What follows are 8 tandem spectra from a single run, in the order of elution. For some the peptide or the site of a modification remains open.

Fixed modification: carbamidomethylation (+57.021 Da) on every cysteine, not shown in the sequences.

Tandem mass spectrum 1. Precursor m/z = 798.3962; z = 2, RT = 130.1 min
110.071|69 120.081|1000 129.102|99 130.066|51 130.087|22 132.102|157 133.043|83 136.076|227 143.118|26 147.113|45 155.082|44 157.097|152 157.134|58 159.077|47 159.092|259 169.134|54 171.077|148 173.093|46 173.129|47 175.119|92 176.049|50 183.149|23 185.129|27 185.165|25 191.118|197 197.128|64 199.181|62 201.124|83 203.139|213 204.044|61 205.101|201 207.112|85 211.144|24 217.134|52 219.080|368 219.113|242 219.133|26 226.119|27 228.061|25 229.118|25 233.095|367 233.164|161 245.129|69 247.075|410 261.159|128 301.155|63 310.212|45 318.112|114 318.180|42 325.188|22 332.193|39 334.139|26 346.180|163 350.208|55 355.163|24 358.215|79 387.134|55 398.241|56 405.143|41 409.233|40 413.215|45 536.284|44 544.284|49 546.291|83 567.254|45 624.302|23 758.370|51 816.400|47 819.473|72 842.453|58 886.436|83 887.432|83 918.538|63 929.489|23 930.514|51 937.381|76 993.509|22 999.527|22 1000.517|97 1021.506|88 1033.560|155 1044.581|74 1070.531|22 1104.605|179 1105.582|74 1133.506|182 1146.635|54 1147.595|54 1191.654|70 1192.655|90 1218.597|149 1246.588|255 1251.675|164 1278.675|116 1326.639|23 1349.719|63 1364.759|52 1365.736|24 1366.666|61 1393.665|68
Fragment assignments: y1 132.102; y2 203.139; y3 350.208; y9 1044.581; y10 1191.654; y11 1278.675; y12 1349.719; b2 247.075; b3 318.112; b4 405.143; b8 937.381; b10 1133.506; b10 2+ 567.254; b11 1246.588; b12 1393.665; y2-H2O 185.129; b4-H2O 387.134; a2 219.080; a11 1218.597; PVI internal 310.212; imm. F 120.081; y10 M+1 1192.655
Leading candidate: DMASFNDRPVIFAL
Match probability: 99%
Precursor mass error: -2.2 ppm
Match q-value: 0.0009
Measured neutral mass: 1594.778 Da
Cleavage: one end was not made by the enzyme
Stretches of unproven order: D1-M2, N6-R8, P9-V10

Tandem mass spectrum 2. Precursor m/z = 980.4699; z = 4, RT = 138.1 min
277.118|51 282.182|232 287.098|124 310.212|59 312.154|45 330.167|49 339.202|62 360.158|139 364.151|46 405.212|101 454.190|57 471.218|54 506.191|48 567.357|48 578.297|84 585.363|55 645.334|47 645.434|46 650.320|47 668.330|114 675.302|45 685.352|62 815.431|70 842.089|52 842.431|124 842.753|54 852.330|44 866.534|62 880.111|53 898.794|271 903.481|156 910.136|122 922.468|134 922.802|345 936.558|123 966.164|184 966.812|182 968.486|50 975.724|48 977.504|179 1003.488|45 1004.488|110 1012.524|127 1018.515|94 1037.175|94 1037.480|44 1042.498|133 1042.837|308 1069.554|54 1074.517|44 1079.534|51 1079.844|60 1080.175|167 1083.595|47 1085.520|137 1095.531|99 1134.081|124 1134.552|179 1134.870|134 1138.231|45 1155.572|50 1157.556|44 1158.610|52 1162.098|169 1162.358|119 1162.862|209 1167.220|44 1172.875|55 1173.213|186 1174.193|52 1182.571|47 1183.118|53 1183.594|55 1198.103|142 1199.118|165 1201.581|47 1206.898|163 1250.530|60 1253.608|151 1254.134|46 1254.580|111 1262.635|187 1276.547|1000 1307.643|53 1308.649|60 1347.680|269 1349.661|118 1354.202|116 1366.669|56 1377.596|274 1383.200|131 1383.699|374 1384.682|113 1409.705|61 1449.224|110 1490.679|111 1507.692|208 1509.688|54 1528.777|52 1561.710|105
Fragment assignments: y7 903.481; y8 1018.515; y9 1155.572; y9 2+ 578.297; y18 2+ 1012.524; y21 2+ 1198.103; y22 2+ 1262.635; y22 3+ 842.089; y24 2+ 1347.680; y24 3+ 898.794; y25 2+ 1383.200; y25 3+ 922.468; y26 3+ 966.164; y27 3+ 1004.488; y28 3+ 1042.837; y30 3+ 1134.870; y31 3+ 1173.213; y32 3+ 1206.898; y11-NH3 1308.649; y17-NH3 2+ 968.486; y22-H2O 2+ 1253.608; y22-NH3 2+ 1254.134; b3-H2O 282.182; b6-H2O 645.334; b13-NH3 1377.596; precursor-H2O 4+ 975.724; LTD-H2O internal 312.154; LTD internal 330.167; TDF internal 364.151; y25 3+ M+1 922.802; y25 2+ M+1 1383.699
Leading candidate: VSLTDFEN[Deamidated]DMAGIEEELAGMRPVSAVHDTLKEQER selected as M+1
Match probability: 65%
Also possible: VSLTDFENDMAGIEEELAGMRPVSAVHDTLKEQER selected as M+2 (prob. 25%)
Either deamidation, or the instrument picked a heavier isotope.
Measured neutral mass: 3917.850 Da (M+1 peak)

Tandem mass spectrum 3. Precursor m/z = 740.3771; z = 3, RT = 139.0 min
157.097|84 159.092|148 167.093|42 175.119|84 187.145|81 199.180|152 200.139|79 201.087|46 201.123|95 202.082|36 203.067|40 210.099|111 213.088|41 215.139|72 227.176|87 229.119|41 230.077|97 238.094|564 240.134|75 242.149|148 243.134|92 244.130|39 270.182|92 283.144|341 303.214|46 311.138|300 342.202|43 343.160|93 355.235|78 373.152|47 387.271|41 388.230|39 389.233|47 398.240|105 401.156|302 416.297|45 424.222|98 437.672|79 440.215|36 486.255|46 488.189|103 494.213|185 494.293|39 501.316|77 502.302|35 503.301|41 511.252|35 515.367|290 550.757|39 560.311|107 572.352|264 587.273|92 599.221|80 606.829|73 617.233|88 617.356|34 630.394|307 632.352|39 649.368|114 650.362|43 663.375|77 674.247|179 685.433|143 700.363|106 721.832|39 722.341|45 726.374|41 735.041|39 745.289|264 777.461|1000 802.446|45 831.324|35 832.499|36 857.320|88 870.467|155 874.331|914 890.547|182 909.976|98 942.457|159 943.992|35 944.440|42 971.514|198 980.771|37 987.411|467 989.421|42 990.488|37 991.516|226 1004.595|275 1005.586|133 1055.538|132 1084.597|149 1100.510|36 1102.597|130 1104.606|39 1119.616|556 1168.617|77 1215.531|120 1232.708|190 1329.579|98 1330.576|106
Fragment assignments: y2 303.214; y3 416.297; y4 515.367; y5 630.394; y6 777.461; y6 2+ 389.233; y7 890.547; y8 1004.595; y9 1119.616; y9 2+ 560.311; y10 1232.708; y16 2+ 909.976; y17 2+ 991.516; b2 238.094; b3 401.156; b4 488.189; b5 617.233; b6 674.247; b7 745.289; b7 2+ 373.152; b8 874.331; b8 2+ 437.672; b9 987.411; b9 2+ 494.213; b10 1100.510; b10 2+ 550.757; b11 1215.531; b12 1329.579; b13 2+ 721.832; y3-NH3 2+ 200.139; y8-NH3 2+ 494.293; y9-NH3 1102.597; b5-H2O 599.221; a2 210.099; LI-CO internal 199.180; AE internal 201.087; ID-CO internal 201.123; DN-CO internal 202.082; EL-CO internal 215.139; LI internal 227.176; ID internal 229.119; DN internal 230.077; EL internal 243.134; LID internal 342.202; IDN internal 343.160; b12 M+1 1330.576
Leading candidate: [Carbamyl]-GHYSEGAELIDNIFDVLRK
Match probability: 85%
Precursor mass error: +3.4 ppm
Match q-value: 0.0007
Measured neutral mass: 2218.109 Da
Stretches of unproven order: G1-H2, R18-K19

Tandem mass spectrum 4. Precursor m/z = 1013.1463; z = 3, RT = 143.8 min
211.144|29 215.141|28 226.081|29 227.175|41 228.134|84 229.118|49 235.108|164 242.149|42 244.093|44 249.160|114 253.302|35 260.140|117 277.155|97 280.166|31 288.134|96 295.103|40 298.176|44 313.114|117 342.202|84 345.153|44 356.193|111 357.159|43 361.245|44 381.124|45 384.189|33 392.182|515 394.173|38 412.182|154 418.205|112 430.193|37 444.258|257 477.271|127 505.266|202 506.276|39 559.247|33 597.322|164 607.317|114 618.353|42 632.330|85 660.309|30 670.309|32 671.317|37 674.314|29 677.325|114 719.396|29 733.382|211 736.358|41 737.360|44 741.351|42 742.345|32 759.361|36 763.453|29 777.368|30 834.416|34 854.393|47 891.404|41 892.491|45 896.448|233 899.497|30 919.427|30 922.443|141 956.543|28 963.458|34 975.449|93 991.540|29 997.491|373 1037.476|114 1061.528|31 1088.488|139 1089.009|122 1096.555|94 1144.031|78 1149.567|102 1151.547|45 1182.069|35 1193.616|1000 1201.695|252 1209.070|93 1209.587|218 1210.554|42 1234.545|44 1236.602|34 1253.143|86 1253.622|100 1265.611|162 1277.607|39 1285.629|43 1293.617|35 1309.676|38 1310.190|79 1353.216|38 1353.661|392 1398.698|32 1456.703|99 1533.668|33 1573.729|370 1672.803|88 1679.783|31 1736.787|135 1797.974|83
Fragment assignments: y3 418.205; y5 632.330; y6 733.382; y7 896.448; y8 997.491; y9 1096.555; y10 1193.616; y11 1353.661; y11 2+ 677.325; y13 1573.729; y14 1672.803; b2 244.093; b4 430.193; b7 777.368; b2-H2O 226.081; b3-H2O 313.114; b4-H2O 412.182; b5-H2O 559.247; b7-H2O 759.361; b8-NH3 891.404; b11-H2O 1234.545; TL internal 215.141; LN internal 228.134; PVT-H2O internal 280.166; PVT internal 298.176; CPV internal 357.159; GYC internal 381.124
Leading candidate: ENSVFTVMENTLVGYCPVTYTTLNER
Match probability: 99%
Precursor mass error: -1.3 ppm
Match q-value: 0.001
Measured neutral mass: 3036.417 Da
Cleavage: one end was not made by the enzyme
Stretches of unproven order: E1-N2, S3-V4, F5-V7, M8-L12, G14-Y15, T22-L23, N24-R26

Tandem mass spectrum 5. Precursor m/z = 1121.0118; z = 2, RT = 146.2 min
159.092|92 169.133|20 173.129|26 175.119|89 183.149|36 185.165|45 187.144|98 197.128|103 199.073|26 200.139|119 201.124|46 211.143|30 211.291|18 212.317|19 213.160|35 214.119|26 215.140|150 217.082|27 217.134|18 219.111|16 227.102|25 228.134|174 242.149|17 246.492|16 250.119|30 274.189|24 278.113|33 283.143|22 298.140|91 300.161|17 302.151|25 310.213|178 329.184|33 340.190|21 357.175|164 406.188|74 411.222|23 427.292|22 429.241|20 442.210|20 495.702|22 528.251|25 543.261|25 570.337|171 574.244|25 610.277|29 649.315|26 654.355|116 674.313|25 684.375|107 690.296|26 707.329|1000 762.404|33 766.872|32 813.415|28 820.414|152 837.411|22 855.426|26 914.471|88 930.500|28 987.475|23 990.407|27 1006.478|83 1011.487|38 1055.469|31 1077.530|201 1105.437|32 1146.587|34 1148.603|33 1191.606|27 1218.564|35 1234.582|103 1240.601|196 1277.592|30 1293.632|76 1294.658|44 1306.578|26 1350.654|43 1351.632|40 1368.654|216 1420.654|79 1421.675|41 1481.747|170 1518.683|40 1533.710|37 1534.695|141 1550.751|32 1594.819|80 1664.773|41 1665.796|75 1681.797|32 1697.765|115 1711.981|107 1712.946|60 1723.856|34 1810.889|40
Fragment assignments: y1 175.119; y3 406.188; y5 610.277; y6 707.329; y7 820.414; y8 1006.478; y10 1234.582; y11 1420.654; y12 1534.695; y13 1697.765; b2 228.134; b3 357.175; b4 543.261; b11 1533.710; y6-NH3 690.296; a2 200.139; a3 329.184; PGF internal 302.151; imm. W 159.092
Leading candidate: NIEWYNWNNWLPGFACR selected as M+1
Match probability: 99%
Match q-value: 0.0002
Measured neutral mass: 2240.009 Da (M+1 peak)
Stretches of unproven order: N1-I2, G13-F14, A15-C16

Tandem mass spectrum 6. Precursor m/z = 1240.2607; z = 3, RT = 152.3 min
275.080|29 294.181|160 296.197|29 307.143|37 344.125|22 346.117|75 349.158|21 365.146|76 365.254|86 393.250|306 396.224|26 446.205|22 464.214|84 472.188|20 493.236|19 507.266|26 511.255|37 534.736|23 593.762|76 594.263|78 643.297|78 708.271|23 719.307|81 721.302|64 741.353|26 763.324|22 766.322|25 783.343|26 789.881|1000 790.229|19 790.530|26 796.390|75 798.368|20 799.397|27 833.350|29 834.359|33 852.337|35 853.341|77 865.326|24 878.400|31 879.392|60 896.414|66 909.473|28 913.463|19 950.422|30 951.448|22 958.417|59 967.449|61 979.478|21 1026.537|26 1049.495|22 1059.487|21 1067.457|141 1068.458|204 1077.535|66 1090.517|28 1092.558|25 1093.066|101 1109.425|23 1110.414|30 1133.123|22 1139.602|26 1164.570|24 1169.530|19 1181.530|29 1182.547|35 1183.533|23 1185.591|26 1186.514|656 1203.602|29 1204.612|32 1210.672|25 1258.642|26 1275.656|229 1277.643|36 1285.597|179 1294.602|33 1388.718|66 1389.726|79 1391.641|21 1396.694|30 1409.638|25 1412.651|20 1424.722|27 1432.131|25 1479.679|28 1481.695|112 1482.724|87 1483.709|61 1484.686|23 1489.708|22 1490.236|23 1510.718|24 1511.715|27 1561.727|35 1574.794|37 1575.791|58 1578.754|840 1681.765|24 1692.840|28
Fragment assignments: y4 507.266; y7 958.417; y9 1186.514; y9 2+ 593.762; y10 1285.597; y10 2+ 643.297; y12 1481.695; y12 2+ 741.353; y13 1578.754; y13 2+ 789.881; b3 365.146; b4 464.214; b7 783.343; b8 896.414; b9 967.449; b11 1181.530; b13 1409.638; y13-NH3 1561.727; b4-H2O 446.205; b5-NH3 594.263; b8-H2O 878.400; b8-NH3 879.392; b9-NH3 950.422; b10-NH3 1049.495; b13-H2O 1391.641; b14-NH3 1479.679; NC internal 275.080; PPV internal 294.181; PVV internal 296.197; ANC internal 346.117; PPVV internal 393.250
Leading candidate: SYNVFGDIAVDDISLANCALPPVVPMCQYGQFR selected as M+2
Match probability: 85%
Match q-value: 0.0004
Measured neutral mass: 3717.760 Da (M+2 peak)
Stretches of unproven order: S1-N3, F5-D7, V10-D11, D12-I13, S14-L20, P22-V23, P25-M26, C27-Y29, G30-R33

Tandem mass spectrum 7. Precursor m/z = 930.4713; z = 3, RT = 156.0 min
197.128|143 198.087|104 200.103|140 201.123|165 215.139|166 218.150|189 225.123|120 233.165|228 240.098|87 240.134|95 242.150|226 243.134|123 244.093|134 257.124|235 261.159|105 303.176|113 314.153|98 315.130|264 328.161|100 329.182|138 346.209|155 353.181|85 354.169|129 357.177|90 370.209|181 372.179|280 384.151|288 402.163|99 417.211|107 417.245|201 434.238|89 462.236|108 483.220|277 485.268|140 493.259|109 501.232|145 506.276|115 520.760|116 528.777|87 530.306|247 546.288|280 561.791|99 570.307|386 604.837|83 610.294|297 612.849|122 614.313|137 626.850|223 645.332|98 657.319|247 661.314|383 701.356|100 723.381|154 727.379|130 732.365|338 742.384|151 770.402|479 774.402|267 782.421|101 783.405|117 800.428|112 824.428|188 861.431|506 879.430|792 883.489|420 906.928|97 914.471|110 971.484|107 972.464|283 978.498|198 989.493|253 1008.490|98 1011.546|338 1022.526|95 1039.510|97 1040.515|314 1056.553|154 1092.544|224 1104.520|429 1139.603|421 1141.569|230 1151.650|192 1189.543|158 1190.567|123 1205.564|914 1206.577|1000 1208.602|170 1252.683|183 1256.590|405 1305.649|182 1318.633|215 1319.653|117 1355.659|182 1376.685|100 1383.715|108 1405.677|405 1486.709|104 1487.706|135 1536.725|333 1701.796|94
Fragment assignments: y2 218.150; y3 346.209; y4 417.245; y5 546.288; y6 661.314; y7 774.402; y8 861.431; y9 989.493; y10 1104.520; y11 1205.564; y12 1318.633; y13 1405.677; y14 1536.725; b4 485.268; b6 657.319; b7 770.402; b8 883.489; b9 1011.546; b9 2+ 506.276; b10 1139.603; b10 2+ 570.307; b11 1252.683; b11 2+ 626.850; b12 1383.715; y2-NH3 201.123; y3-NH3 329.182; y9-H2O 971.484; y9-NH3 972.464; b2-NH3 240.134; b10-NH3 2+ 561.791; b13-NH3 2+ 727.379; IT-H2O internal 197.128; AQ internal 200.103; IT internal 215.139; LQ internal 242.150; QD internal 244.093; QQ internal 257.124; QDI internal 357.177; LQQ internal 370.209; y11 M+1 1206.577
Leading candidate: KQDIGDILQQIMSITDQSLDEAQAK selected as M+1
Match probability: 99%
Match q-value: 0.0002
Measured neutral mass: 2788.392 Da (M+1 peak)
Stretches of unproven order: K1-I4, G5-D6, A24-K25

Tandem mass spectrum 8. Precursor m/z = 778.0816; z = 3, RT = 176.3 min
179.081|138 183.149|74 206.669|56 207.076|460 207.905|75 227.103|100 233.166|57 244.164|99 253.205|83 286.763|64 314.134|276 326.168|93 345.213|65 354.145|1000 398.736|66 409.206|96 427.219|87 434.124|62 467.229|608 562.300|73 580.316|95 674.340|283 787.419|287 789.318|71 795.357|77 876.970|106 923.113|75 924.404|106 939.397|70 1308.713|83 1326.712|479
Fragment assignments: y2 244.164; y3 345.213; y6 674.340; y7 787.419; y12 1326.712; y16 2+ 876.970; b1 207.076; b2 354.145; b3 467.229; b4 580.316; y12-H2O 1308.713; b4-H2O 562.300; a1 179.081; PE internal 227.103; PES internal 314.134; LPES internal 427.219
Leading candidate: [Carbamyl]-YFILPESLPLDTLLVDDTPK
Match probability: 40%
Measured neutral mass: 2331.223 Da

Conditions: The sample was obtained from Nematostella vectensis. Cleavage enzyme: trypsin. These are HCD spectra acquired on Q Exactive.